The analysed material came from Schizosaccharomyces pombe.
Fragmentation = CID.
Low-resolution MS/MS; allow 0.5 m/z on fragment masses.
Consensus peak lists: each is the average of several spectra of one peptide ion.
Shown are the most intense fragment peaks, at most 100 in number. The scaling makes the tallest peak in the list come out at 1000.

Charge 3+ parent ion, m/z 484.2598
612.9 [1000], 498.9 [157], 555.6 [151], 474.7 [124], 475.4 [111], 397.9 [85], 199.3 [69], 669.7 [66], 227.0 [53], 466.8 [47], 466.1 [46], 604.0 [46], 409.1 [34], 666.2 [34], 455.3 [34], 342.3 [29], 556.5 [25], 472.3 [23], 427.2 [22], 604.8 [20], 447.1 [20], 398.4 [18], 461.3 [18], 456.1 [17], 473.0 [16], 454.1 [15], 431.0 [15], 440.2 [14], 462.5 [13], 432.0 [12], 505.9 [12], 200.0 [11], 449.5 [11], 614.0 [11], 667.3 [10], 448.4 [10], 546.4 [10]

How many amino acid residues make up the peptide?
Residues: 13.

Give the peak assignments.
666.2 y6, 397.9 y7++ +K, 498.9 y9++ +SD, 555.6 y10++ +L, 612.9 y11++ +D, 409.1 y11+++, 227.0 b2 +LI, 342.3 b3 +D, 427.2 a4, 667.3 y6 13C

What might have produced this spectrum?
1) LIDLSDKPEAHGR: 0.99